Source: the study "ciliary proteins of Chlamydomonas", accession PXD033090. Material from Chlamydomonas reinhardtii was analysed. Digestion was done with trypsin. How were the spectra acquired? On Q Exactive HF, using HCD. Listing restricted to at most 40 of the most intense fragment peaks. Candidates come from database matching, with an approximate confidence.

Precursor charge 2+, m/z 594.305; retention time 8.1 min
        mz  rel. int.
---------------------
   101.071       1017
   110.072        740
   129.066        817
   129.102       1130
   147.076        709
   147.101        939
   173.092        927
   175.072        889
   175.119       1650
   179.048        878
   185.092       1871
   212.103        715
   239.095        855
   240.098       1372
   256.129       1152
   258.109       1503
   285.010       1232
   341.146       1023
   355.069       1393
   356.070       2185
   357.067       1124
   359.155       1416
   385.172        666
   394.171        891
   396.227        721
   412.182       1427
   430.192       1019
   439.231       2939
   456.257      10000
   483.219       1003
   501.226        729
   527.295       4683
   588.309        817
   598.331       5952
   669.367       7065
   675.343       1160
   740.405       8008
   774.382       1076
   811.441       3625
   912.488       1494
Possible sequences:
- SSTTAAAAAPPSR (near certain)
Modifications: none
Theoretical neutral mass: 1186.5942 Da
Backbone bonds with an ion: 9 of 12
Species: Chlamydomonas reinhardtii
Observed mass: 1186.595 Da
Residues the ladder does not order: P10-S12
Assignments: 147.076: a2; 173.092: internal TA; 175.072: b2; 175.119: y1; 185.092: internal PS; 258.109: b3-H2O; 359.155: b4-H2O; 430.192: b5-H2O; 439.231: y4-NH3; 456.257: y4; 501.226: b6-H2O; 527.295: y5; 598.331: y6; 669.367: y7; 740.405: y8; 811.441: y9; 912.488: y10